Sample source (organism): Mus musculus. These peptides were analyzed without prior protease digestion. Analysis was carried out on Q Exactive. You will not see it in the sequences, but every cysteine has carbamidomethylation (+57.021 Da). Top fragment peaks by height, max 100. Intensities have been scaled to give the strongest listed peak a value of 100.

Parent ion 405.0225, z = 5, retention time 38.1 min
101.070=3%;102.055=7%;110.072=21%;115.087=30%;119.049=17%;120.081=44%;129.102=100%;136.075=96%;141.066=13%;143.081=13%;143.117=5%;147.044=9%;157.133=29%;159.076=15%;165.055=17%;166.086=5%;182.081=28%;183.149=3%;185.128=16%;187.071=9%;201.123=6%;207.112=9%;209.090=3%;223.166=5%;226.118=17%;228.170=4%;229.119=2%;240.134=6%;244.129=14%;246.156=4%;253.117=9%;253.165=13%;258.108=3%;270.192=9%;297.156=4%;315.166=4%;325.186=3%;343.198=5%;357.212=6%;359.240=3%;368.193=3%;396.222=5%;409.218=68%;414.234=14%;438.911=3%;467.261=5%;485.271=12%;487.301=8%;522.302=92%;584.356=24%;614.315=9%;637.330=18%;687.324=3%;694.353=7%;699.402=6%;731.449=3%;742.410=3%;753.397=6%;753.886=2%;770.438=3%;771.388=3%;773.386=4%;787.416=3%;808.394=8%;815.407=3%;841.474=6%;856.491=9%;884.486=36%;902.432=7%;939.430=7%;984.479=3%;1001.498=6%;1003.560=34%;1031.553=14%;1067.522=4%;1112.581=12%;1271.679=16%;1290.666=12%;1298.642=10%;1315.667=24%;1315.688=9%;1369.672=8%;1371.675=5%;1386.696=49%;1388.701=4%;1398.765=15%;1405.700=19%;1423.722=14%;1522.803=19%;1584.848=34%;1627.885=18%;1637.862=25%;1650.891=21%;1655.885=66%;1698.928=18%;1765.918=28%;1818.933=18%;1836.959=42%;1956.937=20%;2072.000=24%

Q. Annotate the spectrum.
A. 182.08 y1, 253.12 y2, 409.22 y3, 522.30 y4, 637.33 y5, 694.35 y6, 808.39 y7, 939.43 y8, 1067.52 y9, 1423.72 y12, 1522.80 y13, 1650.89 y14, 1765.92 y15, 1836.96 y16, 185.13 b2, 753.40 y13-NH3^2, 1818.93 y16-H2O, 157.13 a2, 228.17 a3, 258.11 AAD internal, 315.17 ADK internal, 343.20 DKV internal, 357.21 KVE internal, 414.23 ADKV internal, 102.06 imm(E), 136.08 imm(Y)

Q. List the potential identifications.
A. IAADKVEKVKMNGDLRAY
Confidence in the match: secure, 99%

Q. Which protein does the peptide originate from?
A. RIKEN cDNA 5430402E10 gene (5430402E10Rik, Q9D3N5), residues 37 to 54; the same sequence is also encoded elsewhere (other genes: 1).

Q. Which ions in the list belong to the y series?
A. y1, y2, y3, y4, y5, y6, y7, y8, y9, y12, y13, y14, y15 and y16.